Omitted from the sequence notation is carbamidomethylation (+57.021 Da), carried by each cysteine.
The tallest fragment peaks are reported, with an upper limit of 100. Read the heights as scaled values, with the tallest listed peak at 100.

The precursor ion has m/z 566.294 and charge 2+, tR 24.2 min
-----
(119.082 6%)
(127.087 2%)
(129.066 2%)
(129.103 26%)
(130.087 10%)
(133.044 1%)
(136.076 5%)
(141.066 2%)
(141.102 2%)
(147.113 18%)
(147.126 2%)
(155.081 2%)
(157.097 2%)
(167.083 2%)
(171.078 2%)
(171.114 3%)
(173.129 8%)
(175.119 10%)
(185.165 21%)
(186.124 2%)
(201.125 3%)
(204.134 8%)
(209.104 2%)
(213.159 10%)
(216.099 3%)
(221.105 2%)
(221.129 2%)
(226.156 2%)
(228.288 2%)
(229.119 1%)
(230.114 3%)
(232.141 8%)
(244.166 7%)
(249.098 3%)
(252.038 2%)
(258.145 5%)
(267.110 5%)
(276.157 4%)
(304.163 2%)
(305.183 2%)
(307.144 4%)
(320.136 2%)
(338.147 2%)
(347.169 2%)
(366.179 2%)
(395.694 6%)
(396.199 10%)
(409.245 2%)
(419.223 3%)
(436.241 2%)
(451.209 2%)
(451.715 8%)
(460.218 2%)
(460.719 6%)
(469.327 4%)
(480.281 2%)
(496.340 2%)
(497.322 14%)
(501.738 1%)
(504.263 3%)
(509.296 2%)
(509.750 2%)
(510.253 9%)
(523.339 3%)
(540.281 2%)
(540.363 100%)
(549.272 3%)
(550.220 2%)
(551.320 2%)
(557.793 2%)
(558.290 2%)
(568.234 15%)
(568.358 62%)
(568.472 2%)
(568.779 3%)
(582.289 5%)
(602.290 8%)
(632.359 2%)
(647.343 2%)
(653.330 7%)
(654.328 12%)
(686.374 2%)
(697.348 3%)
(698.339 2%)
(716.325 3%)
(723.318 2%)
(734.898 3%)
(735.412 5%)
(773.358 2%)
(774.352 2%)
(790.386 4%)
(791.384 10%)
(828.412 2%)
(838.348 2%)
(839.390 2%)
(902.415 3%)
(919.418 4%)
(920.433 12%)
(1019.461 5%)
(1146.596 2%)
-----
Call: IVEHAYNTGK
Posterior probability: 99%
PTMs: none | Bonds covered: 9 of 9 | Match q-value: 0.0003 | Protein: Malic enzyme (100101182, A0A8R2GBT1) | Observed mass: 1130.573 Da | Residues whose order the peaks leave open: none
Marked peaks:
129.10,y1-H2O
185.17,a2
147.11,y1
130.09,y1-NH3
213.16,b2
204.13,y2
653.33,y6
395.69,y7²⁺
136.08,imm(Y)
582.29,y5
790.39,y7
919.42,y8
419.22,y4
305.18,y3
509.75,y9²⁺
460.22,y8²⁺
773.36,y7-NH3
451.21,y8-H2O²⁺
186.12,y2-H2O

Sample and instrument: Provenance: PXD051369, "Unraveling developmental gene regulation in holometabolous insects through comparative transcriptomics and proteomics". Derived from Bombyx mori. The sample: material: whole animal; time: pupa, day 3 post-pupation; stage: pupa. Digestion of the proteins employed trypsin. For these measurements the instrument was Orbitrap Exploris 480 and fragmentation was done by HCD.